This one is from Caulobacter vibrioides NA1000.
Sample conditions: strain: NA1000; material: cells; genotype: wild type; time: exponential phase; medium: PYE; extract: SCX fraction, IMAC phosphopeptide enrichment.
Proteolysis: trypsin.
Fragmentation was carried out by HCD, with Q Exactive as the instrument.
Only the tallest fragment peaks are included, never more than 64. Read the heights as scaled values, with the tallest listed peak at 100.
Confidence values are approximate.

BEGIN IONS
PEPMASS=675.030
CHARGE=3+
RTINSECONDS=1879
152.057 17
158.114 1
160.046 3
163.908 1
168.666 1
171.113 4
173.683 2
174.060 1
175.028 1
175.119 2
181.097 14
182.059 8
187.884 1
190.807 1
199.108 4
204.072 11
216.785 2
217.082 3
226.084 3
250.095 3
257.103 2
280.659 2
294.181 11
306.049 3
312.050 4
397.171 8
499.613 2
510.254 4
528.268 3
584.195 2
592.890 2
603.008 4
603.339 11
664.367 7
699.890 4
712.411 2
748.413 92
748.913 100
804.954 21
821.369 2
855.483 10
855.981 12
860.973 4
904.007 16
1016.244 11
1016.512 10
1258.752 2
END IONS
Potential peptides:
* TDPTLPAPLRGFELGPWR (fairly confident)
Mods: none
Chemical formula: C94H143N25O25
Monoisotopic mass: 2022.0687 Da
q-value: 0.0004
Protein: Anti-sigma factor, ChrR-family (chrR, A0A0H3C6C8)
Neutral mass: 2022.068 Da
Order not shown by the fragments: T1-D2, P8-W17
Matched peaks:
mz,ion
175.119,y1
217.082,b2
397.171,b4-H2O
510.254,b5-H2O
528.268,b5
603.008,y16^3
664.367,y11^2
699.890,y12^2
748.413,y13^2
748.913,y13^2 iso1
804.954,y14^2
855.483,y15^2
855.981,y15^2 iso1
904.007,y16^2